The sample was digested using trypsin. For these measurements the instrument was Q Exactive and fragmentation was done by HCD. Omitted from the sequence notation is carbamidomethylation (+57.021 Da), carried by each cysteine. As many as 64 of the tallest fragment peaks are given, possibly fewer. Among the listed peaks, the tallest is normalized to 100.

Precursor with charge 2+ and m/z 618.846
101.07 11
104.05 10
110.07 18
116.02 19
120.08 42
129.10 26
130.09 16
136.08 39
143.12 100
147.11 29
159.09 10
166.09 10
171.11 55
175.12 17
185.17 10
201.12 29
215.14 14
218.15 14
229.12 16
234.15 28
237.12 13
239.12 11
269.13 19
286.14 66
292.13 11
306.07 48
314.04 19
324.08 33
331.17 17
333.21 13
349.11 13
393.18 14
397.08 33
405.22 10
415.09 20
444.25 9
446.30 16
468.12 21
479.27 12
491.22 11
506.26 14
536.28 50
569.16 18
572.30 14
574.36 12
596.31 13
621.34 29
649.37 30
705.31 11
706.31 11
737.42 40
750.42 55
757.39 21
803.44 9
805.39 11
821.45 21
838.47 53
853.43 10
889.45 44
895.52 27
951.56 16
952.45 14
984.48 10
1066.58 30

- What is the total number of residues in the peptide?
  A total of 11 residues.

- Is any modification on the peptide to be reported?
  No modifications to list.

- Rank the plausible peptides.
  GLDLTYQLVSK
Probability correct: 0.99

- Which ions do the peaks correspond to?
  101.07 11 Imm-Q
104.05 10 ?
110.07 18 ?
116.02 19 ?
120.08 42 ?
129.10 26 y1-H2O
130.09 16 y1-NH3
136.08 39 Imm-Y
143.12 100 a2
147.11 29 y1
159.09 10 ?
166.09 10 ?
171.11 55 b2
175.12 17 ?
185.17 10 ?
201.12 29 ?
215.14 14 ?
218.15 14 ?
229.12 16 ?
234.15 28 y2
237.12 13 ?
239.12 11 ?
269.13 19 ?
286.14 66 b3
292.13 11 ?
306.07 48 ?
314.04 19 ?
324.08 33 ?
331.17 17 ?
333.21 13 y3
349.11 13 ?
393.18 14 internal-TYQ
397.08 33 ?
405.22 10 internal-YQL
415.09 20 ?
444.25 9 ?
446.30 16 y4
468.12 21 ?
479.27 12 ?
491.22 11 ?
506.26 14 internal-LTYQ
536.28 50 ?
569.16 18 ?
572.30 14 ?
574.36 12 y5
596.31 13 ?
621.34 29 ?
649.37 30 ?
705.31 11 ?
706.31 11 ?
737.42 40 y6
750.42 55 ?
757.39 21 ?
803.44 9 ?
805.39 11 ?
821.45 21 ?
838.47 53 y7
853.43 10 ?
889.45 44 ?
895.52 27 ?
951.56 16 ?
952.45 14 ?
984.48 10 ?
1066.58 30 y9

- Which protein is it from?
  E3 ubiquitin-protein ligase CHFR (RNF8, A0A8V0ZKU3, Gallus gallus), residues 36 to 46.